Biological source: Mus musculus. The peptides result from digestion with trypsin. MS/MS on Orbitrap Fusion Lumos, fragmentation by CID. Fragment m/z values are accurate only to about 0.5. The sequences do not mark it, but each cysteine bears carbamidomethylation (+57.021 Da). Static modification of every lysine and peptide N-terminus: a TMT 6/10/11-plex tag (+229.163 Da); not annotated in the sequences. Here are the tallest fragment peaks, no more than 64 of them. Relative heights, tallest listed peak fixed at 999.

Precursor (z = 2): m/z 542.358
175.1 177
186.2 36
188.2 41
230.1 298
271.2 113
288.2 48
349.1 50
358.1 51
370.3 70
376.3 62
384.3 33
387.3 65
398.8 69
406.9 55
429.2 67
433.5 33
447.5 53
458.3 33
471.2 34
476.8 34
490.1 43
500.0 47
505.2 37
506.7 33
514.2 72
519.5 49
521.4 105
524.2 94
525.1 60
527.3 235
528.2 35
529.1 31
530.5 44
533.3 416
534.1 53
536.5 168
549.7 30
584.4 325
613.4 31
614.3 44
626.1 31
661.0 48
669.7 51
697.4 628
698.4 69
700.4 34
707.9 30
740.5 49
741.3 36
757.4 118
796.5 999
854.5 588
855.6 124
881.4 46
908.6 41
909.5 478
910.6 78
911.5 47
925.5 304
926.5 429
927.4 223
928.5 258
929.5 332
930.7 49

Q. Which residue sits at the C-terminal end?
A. Arginine, symbol R.

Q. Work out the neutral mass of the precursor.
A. A neutral mass of 1082.701 Da follows from (m/z − 1.00728) × 2.

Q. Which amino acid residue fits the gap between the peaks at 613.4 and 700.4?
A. The gap amounts to 87.0; the matching residue is serine (S) at residue mass 87.0.

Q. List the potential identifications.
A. PGSLIVIR (prob. 99%)

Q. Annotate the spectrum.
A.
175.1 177 y_1
186.2 36 unknown
188.2 41 unknown
230.1 298 unknown
271.2 113 y_2-NH3
288.2 48 y_2
349.1 50 unknown
358.1 51 unknown
370.3 70 unknown
376.3 62 unknown
384.3 33 b_2
387.3 65 y_3
398.8 69 unknown
406.9 55 unknown
429.2 67 unknown
433.5 33 unknown
447.5 53 unknown
458.3 33 unknown
471.2 34 b_3
476.8 34 unknown
490.1 43 unknown
500.0 47 unknown
505.2 37 unknown
506.7 33 unknown
514.2 72 unknown
519.5 49 unknown
521.4 105 unknown
524.2 94 unknown
525.1 60 unknown
527.3 235 unknown
528.2 35 unknown
529.1 31 unknown
530.5 44 unknown
533.3 416 precursor-H2O++
534.1 53 unknown
536.5 168 unknown
549.7 30 unknown
584.4 325 b_4
613.4 31 y_5
614.3 44 unknown
626.1 31 unknown
661.0 48 unknown
669.7 51 unknown
697.4 628 b_5
698.4 69 b_5 M+1
700.4 34 y_6
707.9 30 unknown
740.5 49 y_7-NH3
741.3 36 unknown
757.4 118 y_7
796.5 999 b_6
854.5 588 unknown
855.6 124 unknown
881.4 46 unknown
908.6 41 unknown
909.5 478 b_7
910.6 78 b_7 M+1
911.5 47 unknown
925.5 304 unknown
926.5 429 unknown
927.4 223 unknown
928.5 258 unknown
929.5 332 unknown
930.7 49 unknown

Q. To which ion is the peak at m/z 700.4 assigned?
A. The peak at m/z 700.4 is y_6: the last 6 residues (SLIVIR), charge 1+.